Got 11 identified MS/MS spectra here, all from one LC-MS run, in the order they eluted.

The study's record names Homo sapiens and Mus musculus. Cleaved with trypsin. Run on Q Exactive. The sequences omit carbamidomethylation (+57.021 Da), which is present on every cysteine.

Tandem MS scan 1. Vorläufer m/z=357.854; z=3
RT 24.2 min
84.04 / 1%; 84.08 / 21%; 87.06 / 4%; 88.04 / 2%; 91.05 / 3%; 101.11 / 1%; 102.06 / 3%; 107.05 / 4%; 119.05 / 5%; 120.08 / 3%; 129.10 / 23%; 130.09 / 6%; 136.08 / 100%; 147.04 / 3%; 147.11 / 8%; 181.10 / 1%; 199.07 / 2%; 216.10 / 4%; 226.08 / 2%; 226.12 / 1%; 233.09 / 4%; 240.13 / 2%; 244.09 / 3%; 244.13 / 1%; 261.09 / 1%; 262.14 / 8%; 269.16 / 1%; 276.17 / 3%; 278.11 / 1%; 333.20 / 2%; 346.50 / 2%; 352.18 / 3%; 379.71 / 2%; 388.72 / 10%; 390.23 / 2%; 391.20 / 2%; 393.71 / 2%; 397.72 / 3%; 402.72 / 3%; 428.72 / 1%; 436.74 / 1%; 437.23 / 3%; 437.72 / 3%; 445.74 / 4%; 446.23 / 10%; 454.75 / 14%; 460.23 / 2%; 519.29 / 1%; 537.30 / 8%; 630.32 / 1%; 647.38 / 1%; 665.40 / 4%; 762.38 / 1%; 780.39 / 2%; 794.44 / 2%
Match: YNEKFKDK, 99%
Peaks accounted for: imm E-H2O = 84.04 | imm K-NH3 = 84.08 | imm N = 87.06 | imm D = 88.04 | imm K = 101.11 | imm E = 102.06 | imm F = 120.08 | y1-H2O = 129.10 | y1-NH3 = 130.09 | imm Y = 136.08 | y1 = 147.11 | NE-CO internal = 216.10 | NE-H2O internal = 226.08 | NE internal = 244.09 | y2-H2O = 244.13 | b2-NH3 = 261.09 | y2 = 262.14 | y4 2+ = 269.16 | KF internal = 276.17 | b2 = 278.11 | y5 2+ = 333.20 | prec-NH3 3+ = 352.18 | y6-H2O 2+ = 388.72 | y3 = 390.23 | FKD internal = 391.20 | y6 2+ = 397.72 | y7-H2O 2+ = 445.74 | y7-NH3 2+ = 446.23 | y7 2+ = 454.75 | y4-H2O = 519.29 | y4 = 537.30 | y5-H2O = 647.38 | y5 = 665.40 | y6 = 794.44

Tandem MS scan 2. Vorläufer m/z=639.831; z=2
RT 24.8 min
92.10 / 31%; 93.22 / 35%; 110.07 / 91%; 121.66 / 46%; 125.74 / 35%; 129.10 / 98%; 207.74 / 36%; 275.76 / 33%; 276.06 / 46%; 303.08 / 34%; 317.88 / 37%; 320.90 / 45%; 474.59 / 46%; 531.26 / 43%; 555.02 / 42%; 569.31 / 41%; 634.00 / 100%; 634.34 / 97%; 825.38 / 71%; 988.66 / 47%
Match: SHIRTDDVHAK, 90%
Organism: Homo sapiens
Peaks accounted for: imm H = 110.07 | y1-H2O = 129.10 | b9 2+ = 531.26 | y5 = 569.31 | b7 = 825.38

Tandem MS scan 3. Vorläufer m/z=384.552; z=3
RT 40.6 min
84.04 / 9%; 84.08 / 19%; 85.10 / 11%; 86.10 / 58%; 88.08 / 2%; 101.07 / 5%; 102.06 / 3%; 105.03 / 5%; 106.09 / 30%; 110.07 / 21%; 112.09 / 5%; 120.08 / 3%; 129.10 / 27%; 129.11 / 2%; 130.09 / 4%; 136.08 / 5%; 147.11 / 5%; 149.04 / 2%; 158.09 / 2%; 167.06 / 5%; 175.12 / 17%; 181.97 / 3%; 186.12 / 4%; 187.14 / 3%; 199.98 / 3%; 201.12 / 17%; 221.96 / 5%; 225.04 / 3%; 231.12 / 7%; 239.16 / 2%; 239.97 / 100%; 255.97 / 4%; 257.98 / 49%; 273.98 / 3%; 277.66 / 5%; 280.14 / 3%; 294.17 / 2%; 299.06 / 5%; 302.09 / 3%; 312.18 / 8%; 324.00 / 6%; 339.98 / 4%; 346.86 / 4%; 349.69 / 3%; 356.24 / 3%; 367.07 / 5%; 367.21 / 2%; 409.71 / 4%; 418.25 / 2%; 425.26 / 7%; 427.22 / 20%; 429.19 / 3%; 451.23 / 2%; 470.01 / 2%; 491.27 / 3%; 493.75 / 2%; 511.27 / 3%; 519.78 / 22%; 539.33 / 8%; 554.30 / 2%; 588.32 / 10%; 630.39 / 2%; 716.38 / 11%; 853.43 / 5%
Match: LGKHQYLHR, 99%
Organism: Homo sapiens
Peaks accounted for: imm Q-NH3 = 84.04 | imm K-NH3 = 84.08 | imm L/I = 86.10 | imm Q = 101.07 | imm H = 110.07 | imm R-NH3 = 112.09 | imm Y = 136.08 | y1-NH3 = 158.09 | y1 = 175.12 | y2-H2O = 294.17 | y2 = 312.18 | y8 3+ = 346.86 | b4-H2O = 418.25 | y3 = 425.26 | y6 2+ = 427.22 | HQY internal = 429.19 | y7 2+ = 491.27 | y8-NH3 2+ = 511.27 | y8 2+ = 519.78 | y4 = 588.32 | y5 = 716.38 | y6 = 853.43

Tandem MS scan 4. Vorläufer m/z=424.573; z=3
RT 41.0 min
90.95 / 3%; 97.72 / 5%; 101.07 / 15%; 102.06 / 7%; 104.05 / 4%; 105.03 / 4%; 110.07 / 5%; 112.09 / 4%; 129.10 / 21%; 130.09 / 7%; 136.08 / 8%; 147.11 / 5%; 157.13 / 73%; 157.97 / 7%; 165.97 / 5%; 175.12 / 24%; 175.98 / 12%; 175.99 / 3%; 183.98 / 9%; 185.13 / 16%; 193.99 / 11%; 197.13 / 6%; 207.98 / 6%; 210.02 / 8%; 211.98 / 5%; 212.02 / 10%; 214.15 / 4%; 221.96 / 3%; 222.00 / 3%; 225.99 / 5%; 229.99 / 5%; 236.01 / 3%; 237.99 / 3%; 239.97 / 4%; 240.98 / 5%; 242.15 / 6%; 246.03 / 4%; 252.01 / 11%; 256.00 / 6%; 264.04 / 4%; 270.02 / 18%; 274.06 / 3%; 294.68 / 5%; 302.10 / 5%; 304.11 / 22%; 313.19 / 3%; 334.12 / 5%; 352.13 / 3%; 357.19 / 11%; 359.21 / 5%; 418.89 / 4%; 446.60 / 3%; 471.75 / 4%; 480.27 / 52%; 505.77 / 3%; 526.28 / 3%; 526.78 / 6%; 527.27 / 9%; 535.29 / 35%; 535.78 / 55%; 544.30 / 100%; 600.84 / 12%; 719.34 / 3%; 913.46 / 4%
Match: ALQLEEERKR, 99%
Organism: Homo sapiens
Peaks accounted for: imm Q = 101.07 | imm E = 102.06 | imm R-NH3 = 112.09 | a2 = 157.13 | y1 = 175.12 | b2 = 185.13 | LQ-CO internal = 214.15 | LQ internal = 242.15 | y4 2+ = 294.68 | b3 = 313.19 | y5 2+ = 359.21 | prec-NH3 3+ = 418.89 | y7-NH3 2+ = 471.75 | y7 2+ = 480.27 | y8-H2O 2+ = 535.29 | y8-NH3 2+ = 535.78 | y8 2+ = 544.30 | y9 2+ = 600.84

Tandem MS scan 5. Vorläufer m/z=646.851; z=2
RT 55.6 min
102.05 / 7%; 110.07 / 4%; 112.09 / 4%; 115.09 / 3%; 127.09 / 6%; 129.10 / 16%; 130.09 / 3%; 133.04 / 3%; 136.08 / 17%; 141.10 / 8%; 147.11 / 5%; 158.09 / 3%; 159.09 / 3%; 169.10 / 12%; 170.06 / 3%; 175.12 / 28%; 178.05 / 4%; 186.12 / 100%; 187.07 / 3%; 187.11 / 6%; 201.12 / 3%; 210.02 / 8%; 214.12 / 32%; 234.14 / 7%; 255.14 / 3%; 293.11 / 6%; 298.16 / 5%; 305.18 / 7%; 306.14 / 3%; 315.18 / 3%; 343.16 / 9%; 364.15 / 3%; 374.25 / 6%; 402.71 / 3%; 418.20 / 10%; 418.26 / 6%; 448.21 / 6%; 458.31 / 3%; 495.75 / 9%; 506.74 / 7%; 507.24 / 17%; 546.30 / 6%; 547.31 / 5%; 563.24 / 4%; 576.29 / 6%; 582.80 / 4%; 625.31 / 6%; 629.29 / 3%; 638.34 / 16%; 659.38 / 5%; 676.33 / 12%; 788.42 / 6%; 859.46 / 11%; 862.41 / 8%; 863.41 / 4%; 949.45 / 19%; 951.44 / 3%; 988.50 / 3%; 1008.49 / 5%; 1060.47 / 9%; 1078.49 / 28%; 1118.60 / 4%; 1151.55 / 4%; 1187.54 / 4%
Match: KRYEEEVALR, 90%
Peaks accounted for: imm E = 102.05 | imm R-NH3 = 112.09 | imm Y = 136.08 | y1-NH3 = 158.09 | y1 = 175.12 | b6 2+ = 418.20 | y4 = 458.31 | y8-H2O 2+ = 495.75 | y9 2+ = 582.80 | prec-NH3 2+ = 638.34 | y8 = 1008.49 | b9 = 1118.60
Probably mixed in: NVESGEEELASK (2+), giving y1 = 147.11 | b2 = 214.12 | y2 = 234.14 | y3 = 305.18 | b3 = 343.16 | y4 = 418.26 | y5 = 547.31 | y8 = 862.41 | y9 = 949.45 | y10 = 1078.49

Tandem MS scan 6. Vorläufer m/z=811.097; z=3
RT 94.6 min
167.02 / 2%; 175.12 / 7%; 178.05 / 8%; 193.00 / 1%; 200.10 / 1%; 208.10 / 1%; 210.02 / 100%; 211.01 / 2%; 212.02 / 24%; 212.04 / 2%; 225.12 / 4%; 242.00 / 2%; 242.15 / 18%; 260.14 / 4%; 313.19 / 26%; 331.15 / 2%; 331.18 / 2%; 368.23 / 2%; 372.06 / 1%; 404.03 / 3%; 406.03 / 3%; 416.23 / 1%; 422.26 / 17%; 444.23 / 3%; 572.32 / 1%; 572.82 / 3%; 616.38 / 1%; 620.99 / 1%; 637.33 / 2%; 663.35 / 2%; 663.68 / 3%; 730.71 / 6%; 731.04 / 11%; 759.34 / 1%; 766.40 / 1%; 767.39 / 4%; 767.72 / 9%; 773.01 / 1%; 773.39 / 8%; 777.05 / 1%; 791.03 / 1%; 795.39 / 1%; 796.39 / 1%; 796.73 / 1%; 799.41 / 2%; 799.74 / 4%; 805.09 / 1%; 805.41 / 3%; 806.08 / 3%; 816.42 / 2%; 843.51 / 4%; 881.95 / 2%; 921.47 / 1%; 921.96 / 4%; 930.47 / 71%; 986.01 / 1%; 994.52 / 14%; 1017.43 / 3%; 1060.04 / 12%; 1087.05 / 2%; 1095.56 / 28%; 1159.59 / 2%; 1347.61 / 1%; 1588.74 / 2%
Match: IQAMKPMTKEEWDARQSIIR, 90%
Organism: Homo sapiens
Peaks accounted for: y1 = 175.12 | QA internal = 200.10 | b2-NH3 = 225.12 | b2 = 242.15 | MK internal = 260.14 | b3 = 313.19 | AMK internal = 331.18 | a4 = 416.23 | y7 2+ = 422.26 | b4 = 444.23 | b5 = 572.32 | y9 2+ = 572.82 | y5 = 616.38 | y10 2+ = 637.33 | y18 3+ = 730.71 | y18 3+ isotope = 731.04 | y19 3+ = 773.39 | prec-H2O 3+ = 805.09 | prec-NH3 3+ = 805.41 | y13 2+ = 816.42 | y7 = 843.51 | y14 2+ = 881.95 | y15-H2O 2+ = 921.47 | y15-NH3 2+ = 921.96 | y15 2+ = 930.47 | y16-NH3 2+ = 986.01 | y16 2+ = 994.52 | y17 2+ = 1060.04 | y18-NH3 2+ = 1087.05 | y18 2+ = 1095.56 | y19 2+ = 1159.59 | b13 = 1588.74

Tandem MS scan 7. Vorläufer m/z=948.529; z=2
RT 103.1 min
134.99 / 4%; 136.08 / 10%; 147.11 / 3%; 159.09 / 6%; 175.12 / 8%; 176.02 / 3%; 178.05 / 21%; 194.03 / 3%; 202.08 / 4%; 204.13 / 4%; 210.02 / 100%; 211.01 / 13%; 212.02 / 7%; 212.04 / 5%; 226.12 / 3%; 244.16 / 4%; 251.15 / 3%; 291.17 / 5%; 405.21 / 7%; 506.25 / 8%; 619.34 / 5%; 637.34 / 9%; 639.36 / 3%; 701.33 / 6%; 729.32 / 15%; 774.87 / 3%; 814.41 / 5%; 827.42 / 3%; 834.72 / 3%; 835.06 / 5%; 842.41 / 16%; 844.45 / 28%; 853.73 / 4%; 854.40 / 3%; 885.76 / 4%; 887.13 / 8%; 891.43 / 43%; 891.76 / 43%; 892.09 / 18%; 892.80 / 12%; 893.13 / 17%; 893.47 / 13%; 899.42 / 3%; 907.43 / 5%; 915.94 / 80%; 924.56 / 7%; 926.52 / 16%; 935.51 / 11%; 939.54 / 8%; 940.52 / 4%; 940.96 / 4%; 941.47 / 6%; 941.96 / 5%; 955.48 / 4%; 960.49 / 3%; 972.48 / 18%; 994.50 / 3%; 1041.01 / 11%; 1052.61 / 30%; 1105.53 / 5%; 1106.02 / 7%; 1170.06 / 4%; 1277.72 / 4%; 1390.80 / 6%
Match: TPLRELTLQPGALTNSGK, 90%
Organism: Homo sapiens
Peaks accounted for: y1 = 147.11 | y2 = 204.13 | y3 = 291.17 | y4 = 405.21 | y5 = 506.25 | y6 = 619.34 | b12 2+ = 639.36 | y9-NH3 = 827.42 | y9 = 844.45 | y10-NH3 = 955.48 | b9 = 1052.61 | b12 = 1277.72 | b13 = 1390.80

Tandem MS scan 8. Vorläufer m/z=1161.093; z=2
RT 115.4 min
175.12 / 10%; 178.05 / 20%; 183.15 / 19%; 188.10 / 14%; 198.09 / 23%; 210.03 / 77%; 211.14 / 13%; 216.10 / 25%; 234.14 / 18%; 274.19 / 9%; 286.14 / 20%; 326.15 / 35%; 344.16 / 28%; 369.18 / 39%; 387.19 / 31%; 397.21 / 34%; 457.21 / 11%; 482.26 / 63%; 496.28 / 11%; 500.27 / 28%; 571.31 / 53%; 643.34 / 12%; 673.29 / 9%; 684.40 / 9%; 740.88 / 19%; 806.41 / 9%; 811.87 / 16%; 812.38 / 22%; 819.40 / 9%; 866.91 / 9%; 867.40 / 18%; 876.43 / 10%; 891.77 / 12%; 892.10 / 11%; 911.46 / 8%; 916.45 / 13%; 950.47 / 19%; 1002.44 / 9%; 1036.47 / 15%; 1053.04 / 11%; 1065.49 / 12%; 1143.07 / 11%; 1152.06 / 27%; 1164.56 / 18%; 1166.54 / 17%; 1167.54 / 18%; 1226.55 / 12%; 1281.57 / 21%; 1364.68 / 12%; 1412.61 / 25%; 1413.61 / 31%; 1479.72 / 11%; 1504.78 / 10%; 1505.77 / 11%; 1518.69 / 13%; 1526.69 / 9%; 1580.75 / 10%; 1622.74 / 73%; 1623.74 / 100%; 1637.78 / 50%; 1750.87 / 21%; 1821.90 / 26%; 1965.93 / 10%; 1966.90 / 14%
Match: [Acetyl]-ATATIALGTDSIKMENGQSTAAK, 90%
Organism: Homo sapiens
Peaks accounted for: b3 = 286.14 | b4-H2O = 369.18 | b4 = 387.19 | b5-H2O = 482.26 | b5 = 500.27 | b6 = 571.31 | b7 = 684.40 | y16 2+ = 819.40 | y18 2+ = 911.46 | y10 = 1036.47 | y11 = 1164.56 | y13 = 1364.68 | y14 = 1479.72 | y15 = 1580.75 | y16 = 1637.78 | y17 = 1750.87 | y18 = 1821.90

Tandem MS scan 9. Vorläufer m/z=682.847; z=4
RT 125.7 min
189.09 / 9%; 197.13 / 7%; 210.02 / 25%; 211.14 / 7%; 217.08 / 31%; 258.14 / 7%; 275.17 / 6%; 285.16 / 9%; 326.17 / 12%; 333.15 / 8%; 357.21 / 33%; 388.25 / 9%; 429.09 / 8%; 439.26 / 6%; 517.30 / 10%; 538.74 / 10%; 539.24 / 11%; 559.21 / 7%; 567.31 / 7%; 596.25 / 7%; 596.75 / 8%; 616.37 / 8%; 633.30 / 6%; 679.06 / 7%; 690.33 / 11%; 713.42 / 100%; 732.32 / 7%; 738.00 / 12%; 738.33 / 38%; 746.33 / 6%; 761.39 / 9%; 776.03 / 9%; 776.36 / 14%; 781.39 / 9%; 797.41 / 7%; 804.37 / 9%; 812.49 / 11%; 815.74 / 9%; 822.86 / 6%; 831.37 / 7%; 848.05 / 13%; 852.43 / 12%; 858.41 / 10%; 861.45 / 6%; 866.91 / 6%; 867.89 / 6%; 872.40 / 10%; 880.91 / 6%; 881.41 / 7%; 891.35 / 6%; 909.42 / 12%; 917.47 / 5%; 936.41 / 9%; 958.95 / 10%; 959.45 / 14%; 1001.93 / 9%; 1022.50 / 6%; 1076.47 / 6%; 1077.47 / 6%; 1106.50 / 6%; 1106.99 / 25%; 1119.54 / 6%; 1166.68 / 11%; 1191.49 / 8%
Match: GVQGFQDYIEKHCPSAVVPVELQK, 90%
Peaks accounted for: y2-NH3 = 258.14 | y2 = 275.17 | b3 = 285.16 | PVE internal = 326.17 | QGF internal = 333.15 | y6 2+ = 357.21 | y3 = 388.25 | y4 = 517.30 | PVELQ internal = 567.31 | y5 = 616.37 | b11 2+ = 633.30 | y6 = 713.42 | b7 = 732.32 | y7 = 812.49 | y15-NH3 2+ = 852.43 | b16 2+ = 909.42 | b17 2+ = 958.95 | b17 2+ isotope = 959.45 | y11 = 1166.68

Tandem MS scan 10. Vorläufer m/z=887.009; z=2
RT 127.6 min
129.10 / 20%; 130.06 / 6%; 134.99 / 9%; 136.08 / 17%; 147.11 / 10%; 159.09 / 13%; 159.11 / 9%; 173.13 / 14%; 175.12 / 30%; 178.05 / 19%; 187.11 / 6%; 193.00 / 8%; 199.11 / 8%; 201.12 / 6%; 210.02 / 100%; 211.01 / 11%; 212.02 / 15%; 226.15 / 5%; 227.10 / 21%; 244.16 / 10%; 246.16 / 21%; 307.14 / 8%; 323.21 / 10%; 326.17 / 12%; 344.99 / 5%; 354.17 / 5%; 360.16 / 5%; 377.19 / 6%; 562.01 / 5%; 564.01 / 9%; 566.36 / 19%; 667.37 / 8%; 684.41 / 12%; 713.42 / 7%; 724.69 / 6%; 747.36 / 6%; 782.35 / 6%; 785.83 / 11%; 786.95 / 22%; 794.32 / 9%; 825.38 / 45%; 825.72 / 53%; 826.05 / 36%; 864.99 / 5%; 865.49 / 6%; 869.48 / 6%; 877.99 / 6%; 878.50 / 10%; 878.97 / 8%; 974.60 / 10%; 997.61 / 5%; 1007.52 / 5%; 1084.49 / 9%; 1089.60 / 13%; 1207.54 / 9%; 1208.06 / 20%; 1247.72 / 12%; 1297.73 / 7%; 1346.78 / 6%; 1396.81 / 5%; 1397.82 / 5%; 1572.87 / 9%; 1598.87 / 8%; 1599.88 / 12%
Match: GYRVTAQSIIPGILER, 90%
Peaks accounted for: imm Y = 136.08 | y1 = 175.12 | b3-NH3 = 360.16 | b3 = 377.19 | y6-NH3 = 667.37 | y6 = 684.41 | prec-H2O 2+ = 877.99 | prec-NH3 2+ = 878.50 | y9 = 997.61 | b10 = 1089.60 | y12 = 1297.73 | y13 = 1396.81 | y13 isotope = 1397.82 | b15 = 1598.87 | b15 isotope = 1599.88

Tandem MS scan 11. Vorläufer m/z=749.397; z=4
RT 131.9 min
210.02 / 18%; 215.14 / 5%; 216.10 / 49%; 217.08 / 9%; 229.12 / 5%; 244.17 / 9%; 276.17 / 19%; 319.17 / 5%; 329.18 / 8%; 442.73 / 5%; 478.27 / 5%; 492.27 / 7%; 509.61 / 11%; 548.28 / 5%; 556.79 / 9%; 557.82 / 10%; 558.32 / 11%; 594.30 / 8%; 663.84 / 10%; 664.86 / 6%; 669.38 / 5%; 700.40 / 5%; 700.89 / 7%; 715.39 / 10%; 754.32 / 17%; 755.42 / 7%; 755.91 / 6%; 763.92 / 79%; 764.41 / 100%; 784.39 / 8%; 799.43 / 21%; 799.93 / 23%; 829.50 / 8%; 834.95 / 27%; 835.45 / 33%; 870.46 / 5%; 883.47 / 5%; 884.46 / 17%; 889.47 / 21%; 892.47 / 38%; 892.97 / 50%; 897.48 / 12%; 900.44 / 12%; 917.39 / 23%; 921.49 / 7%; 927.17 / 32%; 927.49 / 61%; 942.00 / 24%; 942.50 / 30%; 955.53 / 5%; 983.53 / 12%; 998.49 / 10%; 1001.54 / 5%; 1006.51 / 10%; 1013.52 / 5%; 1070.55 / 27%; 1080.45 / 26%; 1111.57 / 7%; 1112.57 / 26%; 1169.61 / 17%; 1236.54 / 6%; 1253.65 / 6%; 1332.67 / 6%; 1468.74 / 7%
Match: SQLGDRLNVEVDAAPTVDLNRVLNETR, 99%
Peaks accounted for: b2 = 216.10 | VE internal = 229.12 | y2 = 276.17 | b3 = 329.18 | b8 2+ = 442.73 | b9 2+ = 492.27 | y13 3+ = 509.61 | b10-NH3 2+ = 548.28 | b10 2+ = 556.79 | y9 2+ = 557.82 | y9 2+ isotope = 558.32 | b12 2+ = 663.84 | y11 2+ = 664.86 | y12 2+ = 715.39 | y13 2+ = 763.92 | y13 2+ isotope = 764.41 | y14 2+ = 799.43 | y14 2+ isotope = 799.93 | y15 2+ = 834.95 | y15 2+ isotope = 835.45 | y23 3+ = 870.46 | b17 2+ = 883.47 | b8 = 884.46 | y24 3+ = 889.47 | y16 2+ = 892.47 | y16 2+ isotope = 892.97 | y25 3+ = 927.17 | y25 3+ isotope = 927.49 | y17 2+ = 942.00 | y17 2+ isotope = 942.50 | a9 = 955.53 | b9 = 983.53 | y8 = 1001.54 | y18 2+ = 1006.51 | b10 = 1112.57 | y21 2+ = 1169.61 | b14 = 1468.74